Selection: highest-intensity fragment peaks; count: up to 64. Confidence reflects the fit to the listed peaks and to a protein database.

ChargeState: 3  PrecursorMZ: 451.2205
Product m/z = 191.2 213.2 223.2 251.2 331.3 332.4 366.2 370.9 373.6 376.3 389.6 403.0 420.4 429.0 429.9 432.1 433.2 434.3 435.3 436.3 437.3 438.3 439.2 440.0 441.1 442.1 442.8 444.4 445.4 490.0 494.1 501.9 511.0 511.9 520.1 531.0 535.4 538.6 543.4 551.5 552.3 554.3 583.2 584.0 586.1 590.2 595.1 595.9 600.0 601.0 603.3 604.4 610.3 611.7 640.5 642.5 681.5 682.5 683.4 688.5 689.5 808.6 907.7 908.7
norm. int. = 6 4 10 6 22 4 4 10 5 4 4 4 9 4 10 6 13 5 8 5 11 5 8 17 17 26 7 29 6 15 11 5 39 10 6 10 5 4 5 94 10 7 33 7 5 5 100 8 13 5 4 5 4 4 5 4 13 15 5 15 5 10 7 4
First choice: YSDFVWLHER [very high]
Modified residues: none; Calculated mass: 1350.6357 Da; Precursor mass error: +2.9 ppm; Matched intensity: 33%; Cleavages seen: 6 of 9; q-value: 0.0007; Observed mass: 1350.640 Da; Stretches of unproven order: L7-R10
What each peak is: y4 (554.3), y5^2 (370.9), y6^2 (420.4), y7^2 (494.1), y8^2 (551.5), y9^2 (595.1), b2 (251.2), b3 (366.2), a2 (223.2)

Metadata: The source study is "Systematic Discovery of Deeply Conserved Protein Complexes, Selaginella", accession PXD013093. This sample is of Selaginella moellendorffii origin. Recorded for this sample: run type: fraction series; material: green tissue; extract: native protein extract, size exclusion chromatography; fraction: SEC fraction 26. The protease here was trypsin. Measurements were performed with Orbitrap Fusion Lumos as the instrument. Fragment m/z values are accurate only to about 0.5.